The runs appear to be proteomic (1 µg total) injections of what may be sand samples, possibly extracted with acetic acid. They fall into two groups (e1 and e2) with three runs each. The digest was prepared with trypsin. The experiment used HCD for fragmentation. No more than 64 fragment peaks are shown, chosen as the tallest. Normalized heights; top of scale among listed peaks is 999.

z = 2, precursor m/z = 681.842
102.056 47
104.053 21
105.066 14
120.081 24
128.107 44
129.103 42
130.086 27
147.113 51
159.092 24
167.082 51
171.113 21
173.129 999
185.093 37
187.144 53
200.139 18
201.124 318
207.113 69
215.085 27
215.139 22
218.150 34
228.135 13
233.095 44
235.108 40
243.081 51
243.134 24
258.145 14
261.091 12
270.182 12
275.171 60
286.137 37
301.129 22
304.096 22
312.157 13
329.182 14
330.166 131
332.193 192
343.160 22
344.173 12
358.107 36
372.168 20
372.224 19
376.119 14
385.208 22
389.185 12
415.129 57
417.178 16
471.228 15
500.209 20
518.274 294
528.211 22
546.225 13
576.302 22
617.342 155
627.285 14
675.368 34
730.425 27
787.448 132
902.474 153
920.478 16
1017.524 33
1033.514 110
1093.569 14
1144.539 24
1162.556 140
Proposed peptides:
* SIEMDGLVWGGAK | near certain
Mods: none; Formula: C60H95N15O19S; Calculated monoisotopic mass: 1361.6649 Da; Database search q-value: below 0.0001; Precursor neutral mass: 1361.669 Da; Residues the ladder does not order: S1-I2
Peak annotations:
102.056 47 Imm-E
104.053 21 Imm-M
105.066 14 unassigned
120.081 24 unassigned
128.107 44 unassigned
129.103 42 y1-H2O
130.086 27 y1-NH3
147.113 51 y1
159.092 24 Imm-W
167.082 51 unassigned
171.113 21 int GL
173.129 999 a2
185.093 37 unassigned
187.144 53 unassigned
200.139 18 y2-H2O
201.124 318 b2
207.113 69 unassigned
215.085 27 unassigned
215.139 22 int IE-CO
218.150 34 y2
228.135 13 unassigned
233.095 44 int EM-CO
235.108 40 unassigned
243.081 51 int EM-H2O
243.134 24 int IE
258.145 14 y3-NH3
261.091 12 int EM
270.182 12 int GLV
275.171 60 y3
286.137 37 int DGL
301.129 22 int WGG
304.096 22 int MDG
312.157 13 b3-H2O
329.182 14 unassigned
330.166 131 b3
332.193 192 y4
343.160 22 unassigned
344.173 12 unassigned
358.107 36 int EMD-H2O
372.168 20 int WGGA
372.224 19 unassigned
376.119 14 int EMD
385.208 22 int DGLV
389.185 12 unassigned
415.129 57 unassigned
417.178 16 int MDGL
471.228 15 unassigned
500.209 20 unassigned
518.274 294 y5
528.211 22 unassigned
546.225 13 unassigned
576.302 22 unassigned
617.342 155 y6
627.285 14 unassigned
675.368 34 unassigned
730.425 27 y7
787.448 132 y8
902.474 153 y9
920.478 16 unassigned
1017.524 33 unassigned
1033.514 110 y10
1093.569 14 unassigned
1144.539 24 y11-H2O
1162.556 140 y11